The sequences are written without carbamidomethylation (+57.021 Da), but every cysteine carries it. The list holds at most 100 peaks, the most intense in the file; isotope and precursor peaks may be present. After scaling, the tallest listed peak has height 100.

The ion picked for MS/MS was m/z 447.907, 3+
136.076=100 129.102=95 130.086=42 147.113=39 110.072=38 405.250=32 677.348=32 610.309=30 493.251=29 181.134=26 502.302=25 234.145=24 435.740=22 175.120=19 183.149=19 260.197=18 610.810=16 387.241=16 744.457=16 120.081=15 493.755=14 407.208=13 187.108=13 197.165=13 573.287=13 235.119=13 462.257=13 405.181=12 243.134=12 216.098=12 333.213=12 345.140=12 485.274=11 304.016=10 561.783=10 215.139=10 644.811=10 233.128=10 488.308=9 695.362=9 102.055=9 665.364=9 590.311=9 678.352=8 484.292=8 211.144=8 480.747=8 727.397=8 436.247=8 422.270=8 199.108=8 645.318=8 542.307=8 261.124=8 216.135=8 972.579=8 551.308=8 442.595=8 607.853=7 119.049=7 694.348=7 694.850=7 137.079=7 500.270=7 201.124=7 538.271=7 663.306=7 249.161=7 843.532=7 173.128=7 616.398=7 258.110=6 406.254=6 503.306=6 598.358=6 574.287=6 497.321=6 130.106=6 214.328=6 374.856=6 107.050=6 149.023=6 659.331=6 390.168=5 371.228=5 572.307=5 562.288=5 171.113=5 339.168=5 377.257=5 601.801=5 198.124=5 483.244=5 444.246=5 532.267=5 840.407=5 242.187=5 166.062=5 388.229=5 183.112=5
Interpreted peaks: imm Y (136.08) | y1-H2O (129.10) | y1-NH3 (130.09) | y1 (147.11) | b3 (405.25) | y6 (677.35) | b4 (502.30) | y2 (234.15) | b3-H2O (387.24) | y5-NH3 (573.29) | y4 (462.26) | y3 (333.21) | int SQE (345.14) | b4-NH3 (485.27) | imm E (102.06) | b5 (665.36) | y5 (590.31) | y6 iso1 (678.35) | b4-H2O (484.29) | y2-H2O (216.14) | imm Y iso1 (137.08) | b3 iso1 (406.25) | b4 iso1 (503.31) | y5-NH3 iso1 (574.29) | y1-H2O iso1 (130.11) | y6-H2O (659.33) | y5-H2O (572.31) | a3 (377.26) | y4-H2O (444.25) | y7 (840.41)
Putative IDs:
- KYIPYSQEVSK	0.99
Formula: C62H96N14O19
Matched intensity: 45%
Bonds covered: 8 of 10
Source protein: Chaperone protein ClpB (clpB, A0AAI8MQ63)
Position in protein: 64-74
Precursor neutral mass: 1340.699 Da
Apparently also in the isolation window: KLEEVGAKVEIK [z=3] - b2 (242.19) | y2 (260.20) | b3 (371.23) | y4 (488.31) | b4 (500.27) | b7 (727.40) | y7 (744.46) | y8 (843.53) | y9 (972.58)

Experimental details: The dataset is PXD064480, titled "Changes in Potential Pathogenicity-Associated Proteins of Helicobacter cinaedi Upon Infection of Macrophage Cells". The sample comes from Helicobacter cinaedi CCUG 18818 = ATCC BAA-847. Recorded for this sample: strain: ATCC BAA-847. enzyme=trypsin. Spectra from Q Exactive HF.